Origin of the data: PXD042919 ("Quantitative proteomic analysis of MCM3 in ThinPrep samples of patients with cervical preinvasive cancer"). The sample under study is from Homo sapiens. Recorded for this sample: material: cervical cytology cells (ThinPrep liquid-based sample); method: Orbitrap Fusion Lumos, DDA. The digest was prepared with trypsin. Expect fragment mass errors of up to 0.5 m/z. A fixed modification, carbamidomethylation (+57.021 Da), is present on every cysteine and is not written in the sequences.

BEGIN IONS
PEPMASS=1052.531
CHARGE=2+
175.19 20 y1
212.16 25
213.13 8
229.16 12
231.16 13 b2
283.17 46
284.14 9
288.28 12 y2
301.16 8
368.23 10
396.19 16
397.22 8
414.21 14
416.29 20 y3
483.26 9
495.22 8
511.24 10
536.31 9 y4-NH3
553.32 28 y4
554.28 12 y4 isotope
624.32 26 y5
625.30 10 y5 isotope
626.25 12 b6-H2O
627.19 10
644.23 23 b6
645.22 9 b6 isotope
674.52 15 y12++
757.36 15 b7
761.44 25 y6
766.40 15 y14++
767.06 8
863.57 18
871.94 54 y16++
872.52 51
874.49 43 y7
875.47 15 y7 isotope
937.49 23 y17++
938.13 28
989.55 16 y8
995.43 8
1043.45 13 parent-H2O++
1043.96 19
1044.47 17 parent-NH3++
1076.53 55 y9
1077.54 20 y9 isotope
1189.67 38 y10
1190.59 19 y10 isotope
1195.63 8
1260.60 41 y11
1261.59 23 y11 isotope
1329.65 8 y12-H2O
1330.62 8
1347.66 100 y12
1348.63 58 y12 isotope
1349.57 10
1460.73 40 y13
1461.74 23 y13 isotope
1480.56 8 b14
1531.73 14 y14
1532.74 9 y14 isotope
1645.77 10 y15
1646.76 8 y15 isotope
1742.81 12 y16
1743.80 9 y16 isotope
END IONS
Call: DDMPNALSALSDLHAHKLR
How sure: 99%
Close rivals: none
Calculated mass: 2103.0531 Da
Share of listed intensity explained: 73%
Bond coverage: 17 of 18
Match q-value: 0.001
Cleavage: one end was not made by the enzyme
Order not shown by the fragments: none